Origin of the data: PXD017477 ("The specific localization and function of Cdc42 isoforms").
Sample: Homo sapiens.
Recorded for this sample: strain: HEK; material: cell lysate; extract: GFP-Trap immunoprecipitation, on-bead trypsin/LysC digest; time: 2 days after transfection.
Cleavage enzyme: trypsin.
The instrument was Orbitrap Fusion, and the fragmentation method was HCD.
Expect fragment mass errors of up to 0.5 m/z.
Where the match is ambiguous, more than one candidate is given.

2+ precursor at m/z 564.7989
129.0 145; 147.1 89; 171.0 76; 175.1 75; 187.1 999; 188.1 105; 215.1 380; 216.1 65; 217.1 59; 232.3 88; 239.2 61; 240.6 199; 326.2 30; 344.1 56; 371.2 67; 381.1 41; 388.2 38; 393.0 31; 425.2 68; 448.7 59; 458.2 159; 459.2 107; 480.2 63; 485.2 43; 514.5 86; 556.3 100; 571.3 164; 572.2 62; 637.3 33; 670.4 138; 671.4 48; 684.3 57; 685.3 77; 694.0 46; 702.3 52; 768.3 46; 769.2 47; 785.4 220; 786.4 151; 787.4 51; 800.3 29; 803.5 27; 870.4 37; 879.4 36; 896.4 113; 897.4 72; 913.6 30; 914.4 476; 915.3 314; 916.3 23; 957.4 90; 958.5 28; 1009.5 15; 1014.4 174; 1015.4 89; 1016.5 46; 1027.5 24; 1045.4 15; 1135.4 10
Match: WLGTRGDPAR [0.70]; alternatively KKADISYM[+15.9949]R as its M+1 isotope [0.05]
Different peptides fit this precursor.
Assigned peaks, assuming the first:
| m/z | ion |
|---|---|
| 458.2 | y4 or b4 |
| 175.1 | y1 |
| 769.2 | b7-NH3 |
| 768.3 | b7-H2O |
| 326.2 | y3-NH3 |